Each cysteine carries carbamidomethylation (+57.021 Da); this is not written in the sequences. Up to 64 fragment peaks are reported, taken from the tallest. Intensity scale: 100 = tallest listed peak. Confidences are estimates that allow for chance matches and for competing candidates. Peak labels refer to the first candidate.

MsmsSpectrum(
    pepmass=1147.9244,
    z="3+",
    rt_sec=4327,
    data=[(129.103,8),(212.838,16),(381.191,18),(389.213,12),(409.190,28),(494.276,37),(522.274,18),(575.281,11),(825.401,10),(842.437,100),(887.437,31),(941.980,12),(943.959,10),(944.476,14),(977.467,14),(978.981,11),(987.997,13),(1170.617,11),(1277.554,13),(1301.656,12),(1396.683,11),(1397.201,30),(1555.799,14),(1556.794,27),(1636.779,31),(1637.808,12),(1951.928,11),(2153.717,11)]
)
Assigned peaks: 389.213 -> y3 | 575.281 -> y5 | 842.437 -> y8 | 1170.617 -> y12 | 1555.799 -> y16 | 1396.683 -> y28++ | 409.190 -> b4 | 522.274 -> b5 | 977.467 -> b9 | 1277.554 -> b13 | 1636.779 -> b16 | 887.437 -> b17++ | 943.959 -> b18++ | 129.103 -> y1-H2O | 825.401 -> y8-NH3 | 978.981 -> b19-NH3++ | 381.191 -> a4 | 494.276 -> a5
Candidates, best first: {"GFGFIKPDDGGADIFVHISAVQASGLPGLADNQK": 0.90}
Modified residues: none
Elemental formula: C155H237N41O48
Calculated monoisotopic mass: 3440.7365 Da
Precursor mass error: +4.3 ppm
Intensity explained: 71%
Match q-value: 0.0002
Species: Brucella abortus
Observed mass: 3440.751 Da
Order not fixed by the main ion series: G1-F4, P7-D9, G10-D13, I14-V16, S19-Q22, A23-L26, P27-L29, A30-D31, N32-K34

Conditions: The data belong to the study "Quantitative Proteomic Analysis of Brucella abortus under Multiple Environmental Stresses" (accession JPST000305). Sample origin: Brucella abortus. Sample details: strain: 104-M; material: cells. Enzyme used for proteolysis: trypsin. Tandem mass spectra were obtained on Q Exactive.